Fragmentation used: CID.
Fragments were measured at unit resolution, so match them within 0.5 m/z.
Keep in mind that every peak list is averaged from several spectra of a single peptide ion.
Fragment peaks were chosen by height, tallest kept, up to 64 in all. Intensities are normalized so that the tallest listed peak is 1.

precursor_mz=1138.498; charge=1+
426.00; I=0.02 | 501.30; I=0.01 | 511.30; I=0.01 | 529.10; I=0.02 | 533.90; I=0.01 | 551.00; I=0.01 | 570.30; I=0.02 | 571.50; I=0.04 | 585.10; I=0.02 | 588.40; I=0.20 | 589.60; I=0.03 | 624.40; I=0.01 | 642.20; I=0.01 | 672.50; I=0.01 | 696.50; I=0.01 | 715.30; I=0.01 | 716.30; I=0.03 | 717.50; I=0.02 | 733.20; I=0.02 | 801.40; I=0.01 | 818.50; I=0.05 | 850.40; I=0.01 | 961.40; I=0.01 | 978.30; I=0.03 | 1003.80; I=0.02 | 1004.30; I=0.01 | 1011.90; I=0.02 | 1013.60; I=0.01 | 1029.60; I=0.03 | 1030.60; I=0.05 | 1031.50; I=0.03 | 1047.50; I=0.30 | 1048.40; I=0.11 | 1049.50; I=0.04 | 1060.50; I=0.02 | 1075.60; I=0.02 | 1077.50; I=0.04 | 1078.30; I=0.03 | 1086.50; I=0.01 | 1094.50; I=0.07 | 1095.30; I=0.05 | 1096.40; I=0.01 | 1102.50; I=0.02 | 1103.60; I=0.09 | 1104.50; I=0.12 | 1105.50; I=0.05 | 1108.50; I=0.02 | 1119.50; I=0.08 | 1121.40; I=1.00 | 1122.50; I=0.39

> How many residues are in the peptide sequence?
Length: 9 residues.

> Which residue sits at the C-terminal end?
That is arginine (R).

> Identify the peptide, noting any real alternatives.
1) C(+57.02)C(+57.02)TESLVNR, 0.99

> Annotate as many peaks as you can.
y5 = 588.40, y5 isotope = 589.60, y7 = 818.50, precursor-NH3 = 1121.40

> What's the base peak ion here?
At m/z 1121.40 the ion is precursor-NH3, which denotes the whole peptide after loss of ammonia.